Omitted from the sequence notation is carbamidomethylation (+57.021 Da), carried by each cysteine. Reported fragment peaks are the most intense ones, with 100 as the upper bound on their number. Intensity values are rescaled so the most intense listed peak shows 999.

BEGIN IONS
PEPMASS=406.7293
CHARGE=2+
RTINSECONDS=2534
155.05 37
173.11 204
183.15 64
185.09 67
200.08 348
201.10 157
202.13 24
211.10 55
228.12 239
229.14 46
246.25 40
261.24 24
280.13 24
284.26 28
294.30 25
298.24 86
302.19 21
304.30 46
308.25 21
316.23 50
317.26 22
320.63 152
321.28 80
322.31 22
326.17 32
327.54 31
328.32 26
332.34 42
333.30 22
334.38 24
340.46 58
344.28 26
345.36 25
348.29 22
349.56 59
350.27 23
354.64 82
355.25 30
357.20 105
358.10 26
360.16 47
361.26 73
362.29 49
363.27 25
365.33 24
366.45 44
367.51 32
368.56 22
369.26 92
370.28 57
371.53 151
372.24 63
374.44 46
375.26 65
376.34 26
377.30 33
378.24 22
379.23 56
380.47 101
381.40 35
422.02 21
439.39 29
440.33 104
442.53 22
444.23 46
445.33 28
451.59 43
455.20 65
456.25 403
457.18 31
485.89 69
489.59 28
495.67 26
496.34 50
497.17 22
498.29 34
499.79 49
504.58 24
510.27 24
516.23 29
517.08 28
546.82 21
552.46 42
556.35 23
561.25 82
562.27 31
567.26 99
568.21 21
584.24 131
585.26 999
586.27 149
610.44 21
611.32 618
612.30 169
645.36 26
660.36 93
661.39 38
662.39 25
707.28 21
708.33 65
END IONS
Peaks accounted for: y1 +R(+10.01) 185.09, y2 +L 298.24, y3 +A 369.26, y4 +S 456.25, y5 +E 585.26, b2 +NL 228.12, b3 +E 357.20, b4 +S 444.23, y5-H2O 567.26, b2-NH3 211.10, b6-NH3 611.32, a2 200.08, b3 M+1 358.10, y4 M+1 457.18, y5 M+1 586.27, b6-NH3 M+1 612.30
Candidate: NLESALR(+10.01)
Probability correct: 99%
PTMs: a heavy SILAC label on R7
Mass error: +1.6 ppm
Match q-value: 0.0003
Source protein: Cytoplasmic dynein 1 heavy chain 1 (DYNC1H1, Q14204)
Residues: 3622-3628
Residues the ladder does not order: N1-L2

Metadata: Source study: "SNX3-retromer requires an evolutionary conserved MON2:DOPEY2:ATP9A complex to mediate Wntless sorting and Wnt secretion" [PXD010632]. Derived from Homo sapiens. Recorded for this sample: strain: RPE-1; material: cell lysate; extract: GFP nanotrap immunoprecipitation; silac channels: GFP (light), GFP-SNX3 (medium), GFP-SNX12 (heavy). Protease for the digest: trypsin. MS2 spectra: CID, acquired on LTQ Orbitrap Velos. Fragment masses are of low resolution, good to about 0.5 m/z.